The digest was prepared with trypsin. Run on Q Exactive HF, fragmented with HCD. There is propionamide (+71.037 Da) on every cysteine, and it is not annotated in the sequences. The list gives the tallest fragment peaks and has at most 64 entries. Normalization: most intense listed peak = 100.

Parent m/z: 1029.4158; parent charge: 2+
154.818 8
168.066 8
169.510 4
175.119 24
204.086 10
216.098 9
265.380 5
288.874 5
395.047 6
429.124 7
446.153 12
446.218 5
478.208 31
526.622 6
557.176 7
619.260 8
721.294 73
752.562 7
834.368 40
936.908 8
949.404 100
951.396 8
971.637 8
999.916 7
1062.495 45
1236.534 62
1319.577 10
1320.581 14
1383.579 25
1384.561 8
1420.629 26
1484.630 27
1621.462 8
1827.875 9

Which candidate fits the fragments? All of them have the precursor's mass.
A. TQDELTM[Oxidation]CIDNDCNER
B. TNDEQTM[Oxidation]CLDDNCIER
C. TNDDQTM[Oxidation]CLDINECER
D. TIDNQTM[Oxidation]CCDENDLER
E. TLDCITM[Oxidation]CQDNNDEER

The answer is TNDDQTM[Oxidation]CLDINECER, option C. Matched b and y fragment ions: 1 for A, 2 for B, 11 for C, 1 for D and 1 for E.

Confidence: high, 99%
Peak assignments: 175.119 y(1), 216.098 b(2), 429.124 b(4)-NH3, 446.153 b(4), 478.208 y(3), 557.176 b(5)-NH3, 721.294 y(5), 834.368 y(6), 949.404 y(7), 1062.495 y(8), 1236.534 y(9), 1319.577 y(10)-CH4SO, 1320.581 y(10)-CH4SO M+1, 1383.579 y(10), 1420.629 y(11)-CH4SO, 1484.630 y(11)